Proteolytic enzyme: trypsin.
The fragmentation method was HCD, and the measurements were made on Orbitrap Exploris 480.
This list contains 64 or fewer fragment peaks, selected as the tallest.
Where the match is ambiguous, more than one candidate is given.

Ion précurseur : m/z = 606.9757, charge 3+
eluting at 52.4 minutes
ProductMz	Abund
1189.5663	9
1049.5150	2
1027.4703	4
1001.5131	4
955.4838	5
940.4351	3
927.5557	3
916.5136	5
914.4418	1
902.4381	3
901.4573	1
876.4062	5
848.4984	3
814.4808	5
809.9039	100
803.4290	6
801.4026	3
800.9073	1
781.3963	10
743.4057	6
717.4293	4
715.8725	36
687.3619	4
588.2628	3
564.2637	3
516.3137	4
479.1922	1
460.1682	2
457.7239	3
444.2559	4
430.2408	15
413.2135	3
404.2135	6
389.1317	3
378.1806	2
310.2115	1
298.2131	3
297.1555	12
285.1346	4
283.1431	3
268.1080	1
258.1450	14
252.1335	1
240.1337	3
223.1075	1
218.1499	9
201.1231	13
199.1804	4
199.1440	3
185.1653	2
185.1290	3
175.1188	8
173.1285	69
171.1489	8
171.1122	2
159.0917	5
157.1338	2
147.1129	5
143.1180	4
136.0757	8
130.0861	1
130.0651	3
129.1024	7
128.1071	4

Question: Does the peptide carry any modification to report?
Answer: None to report.

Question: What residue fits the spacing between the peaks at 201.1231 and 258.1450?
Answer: gap=57.0219; residue=glycine (G); residue mass=57.0215

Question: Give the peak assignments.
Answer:
imm. Y 136.0757
internal-IG-CO 143.1180
internal-LA-CO 157.1338
internal-IG 171.1122
a2 173.1285
y1 175.1188
internal-LA 185.1290
b2 201.1231
b3-H2O 240.1337
b3 258.1450
y4-NH3 413.2135
y4 430.2408
y12 2+ 687.3619
y13 2+ 715.8725
y7 743.4057
y14 2+ 781.3963
y15 2+ 809.9039
y9 955.4838

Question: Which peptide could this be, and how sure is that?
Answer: SIGMGYVRPDLAEPGTR
How sure: 99%
Runners-up: nothing close

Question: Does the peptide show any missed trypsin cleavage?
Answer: No missed cleavages.

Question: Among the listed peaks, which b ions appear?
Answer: b2 and b3.